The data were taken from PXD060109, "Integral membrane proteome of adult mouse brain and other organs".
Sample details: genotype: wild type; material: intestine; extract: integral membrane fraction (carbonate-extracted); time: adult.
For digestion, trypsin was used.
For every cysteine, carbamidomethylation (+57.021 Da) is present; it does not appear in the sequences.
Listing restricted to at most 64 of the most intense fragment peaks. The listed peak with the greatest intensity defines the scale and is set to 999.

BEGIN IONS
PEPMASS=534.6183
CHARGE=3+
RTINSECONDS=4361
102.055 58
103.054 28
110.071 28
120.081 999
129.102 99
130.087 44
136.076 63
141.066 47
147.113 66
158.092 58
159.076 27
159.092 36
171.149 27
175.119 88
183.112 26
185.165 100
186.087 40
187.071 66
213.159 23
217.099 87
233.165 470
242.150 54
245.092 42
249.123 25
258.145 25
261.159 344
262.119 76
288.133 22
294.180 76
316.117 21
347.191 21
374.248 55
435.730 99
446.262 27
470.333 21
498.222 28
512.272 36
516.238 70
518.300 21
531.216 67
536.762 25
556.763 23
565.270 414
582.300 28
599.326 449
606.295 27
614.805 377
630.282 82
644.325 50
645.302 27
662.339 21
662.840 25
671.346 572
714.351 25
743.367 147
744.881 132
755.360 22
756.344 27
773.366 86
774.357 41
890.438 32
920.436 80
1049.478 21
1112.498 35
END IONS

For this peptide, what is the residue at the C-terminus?
R, that is, arginine.

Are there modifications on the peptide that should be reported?
Modifications to report: none.

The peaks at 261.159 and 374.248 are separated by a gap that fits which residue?
A gap of 113.089 fits leucine or isoleucine (L/I), residue mass 113.084.

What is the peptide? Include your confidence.
LFLVGSDRDPQQAR 0.99

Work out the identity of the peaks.
120.081 [imm F], 158.092 [y1-NH3], 175.119 [y1], 185.165 [int(LV-CO)], 213.159 [int(LV)], 233.165 [a2], 261.159 [b2], 374.248 [b3], 435.730 [y7²⁺], 536.762 [y9²⁺], 565.270 [y10²⁺], 582.300 [y5-NH3], 599.326 [y5], 614.805 [y11²⁺], 662.339 [y12-H2O²⁺], 662.840 [y12-NH3²⁺], 671.346 [y12²⁺], 714.351 [y6], 744.881 [y13²⁺], 1112.498 [y10-NH3]

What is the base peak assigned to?
What appears at m/z 120.081 is imm F, namely the immonium ion of phenylalanine.

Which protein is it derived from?
N-acetyllactosaminide beta-1,3-N-acetylglucosaminyltransferase 3 (B3gnt3, Q5JCS9), residues 144 to 157.

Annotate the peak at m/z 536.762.
The identity of the m/z 536.762 peak is y9²⁺: the last 9 residues (SDRDPQQAR), charge 2+.